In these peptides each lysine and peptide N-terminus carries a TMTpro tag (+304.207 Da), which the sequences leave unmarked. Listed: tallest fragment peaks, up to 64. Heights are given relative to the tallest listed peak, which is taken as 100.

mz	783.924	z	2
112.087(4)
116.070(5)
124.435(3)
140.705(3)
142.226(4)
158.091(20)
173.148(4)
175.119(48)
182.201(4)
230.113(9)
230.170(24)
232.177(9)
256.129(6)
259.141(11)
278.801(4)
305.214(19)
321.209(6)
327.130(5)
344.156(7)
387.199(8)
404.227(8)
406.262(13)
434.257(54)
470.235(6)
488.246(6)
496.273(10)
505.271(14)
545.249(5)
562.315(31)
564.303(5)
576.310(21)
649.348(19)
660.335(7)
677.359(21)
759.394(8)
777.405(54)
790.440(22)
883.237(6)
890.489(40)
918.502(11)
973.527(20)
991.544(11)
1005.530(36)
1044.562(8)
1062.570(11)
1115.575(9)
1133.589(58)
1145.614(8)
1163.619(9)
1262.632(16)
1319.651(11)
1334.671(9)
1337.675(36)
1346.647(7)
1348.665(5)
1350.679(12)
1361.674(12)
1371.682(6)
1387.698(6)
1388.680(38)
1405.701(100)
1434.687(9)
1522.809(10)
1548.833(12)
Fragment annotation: {"175.119": "y(1) +R", "404.227": "y(3) +QT", "505.271": "y(4) +T", "576.310": "y(5) +A", "677.359": "y(6) +T", "790.440": "y(7) +L", "918.502": "y(8) +Q", "1005.530": "y(9) +S", "1133.589": "y(10) +Q", "434.257": "b(1) +E", "562.315": "b(2) +Q", "649.348": "b(3) +S", "777.405": "b(4) +Q", "890.489": "b(5) +L", "991.544": "b(6) +T", "1062.570": "b(7) +A", "1163.619": "b(8) +T", "158.091": "y(1)-NH3", "259.141": "y(2)-NH3", "387.199": "y(3)-NH3", "488.246": "y(4)-NH3", "660.335": "y(6)-NH3", "1115.575": "y(10)-H2O", "759.394": "b(4)-H2O", "973.527": "b(6)-H2O", "1044.562": "b(7)-H2O", "1145.614": "b(8)-H2O", "406.262": "a(1)", "230.113": "int(TQ)", "344.156": "int(QSQ)", "112.087": "Imm-R-NH3", "305.214": "whole tag"}
First choice: EQSQLTATQTR
Probability correct: 0.99
Mods: only the fixed ones
Molecular formula: C58[13C]7H112N18[15N]2O24
Theoretical neutral mass: 1565.8334 Da
Matched intensity: 61%
Cleavages seen: 9 of 10
From protein: Pre-mRNA-processing-splicing factor 8 (Prpf8, Q99PV0)
Species: Mus musculus
Residues the ladder does not order: Q9-T10

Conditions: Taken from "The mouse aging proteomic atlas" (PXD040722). The sample material stems from Mus musculus. Sample conditions: strain: C57BL/6J; genotype: wild type; mixed in run: ages 6, 15, 24 and 30 months. Protein cleavage by trypsin. Mass spectrometer: Orbitrap Fusion Lumos.